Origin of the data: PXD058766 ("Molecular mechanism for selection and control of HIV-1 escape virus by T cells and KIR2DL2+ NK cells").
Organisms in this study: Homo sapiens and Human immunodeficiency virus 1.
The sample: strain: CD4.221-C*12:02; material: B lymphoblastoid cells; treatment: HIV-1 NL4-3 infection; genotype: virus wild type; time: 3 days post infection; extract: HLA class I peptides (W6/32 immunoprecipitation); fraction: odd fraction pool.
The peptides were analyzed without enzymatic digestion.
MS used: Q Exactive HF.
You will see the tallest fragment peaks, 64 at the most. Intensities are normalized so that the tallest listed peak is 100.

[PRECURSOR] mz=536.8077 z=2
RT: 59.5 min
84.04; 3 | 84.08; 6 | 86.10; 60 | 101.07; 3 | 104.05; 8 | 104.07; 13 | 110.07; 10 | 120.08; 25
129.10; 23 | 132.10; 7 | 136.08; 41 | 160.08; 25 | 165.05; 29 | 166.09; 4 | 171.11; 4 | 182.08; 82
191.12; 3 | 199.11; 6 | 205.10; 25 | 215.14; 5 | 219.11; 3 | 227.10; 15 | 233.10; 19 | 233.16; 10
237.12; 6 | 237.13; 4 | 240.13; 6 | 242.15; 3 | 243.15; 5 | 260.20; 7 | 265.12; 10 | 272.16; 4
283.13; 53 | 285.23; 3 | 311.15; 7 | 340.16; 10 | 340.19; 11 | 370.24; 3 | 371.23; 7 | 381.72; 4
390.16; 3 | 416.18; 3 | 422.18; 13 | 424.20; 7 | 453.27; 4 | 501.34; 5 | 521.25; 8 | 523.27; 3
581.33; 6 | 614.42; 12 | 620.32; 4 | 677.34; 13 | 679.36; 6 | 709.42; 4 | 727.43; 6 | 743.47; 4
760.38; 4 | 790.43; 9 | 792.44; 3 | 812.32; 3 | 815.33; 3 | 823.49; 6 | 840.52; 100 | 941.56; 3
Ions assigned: immonium E-H2O 84.04, immonium K-NH3 84.08, immonium L/I 86.10, immonium Q 101.07, immonium M 104.05, y1+ 132.10, a2+ 205.10, b2+ 233.10, y2+ 260.20, int(PEI) 340.19, y3-H2O+ 370.24, y3-NH3+ 371.23, int(PEII) 453.27, y4+ 501.34, int(PEIIQ) 581.33, y5+ 614.42, int(PEIIQK) 709.42, y6+ 743.47, y7-NH3+ 823.49, y7+ 840.52, y8+ 941.56
Top candidate: MTPEIIQKL
Chance of being right: 0.99
Elemental formula: C48H85N11O14S
Cleavages seen: 7 of 8
Protein: Pre-mRNA-processing factor 19 (PRPF19, Q9UMS4)
Protein positions: 168-176
Observed mass: 1071.601 Da
Order not shown by the fragments: I6-Q7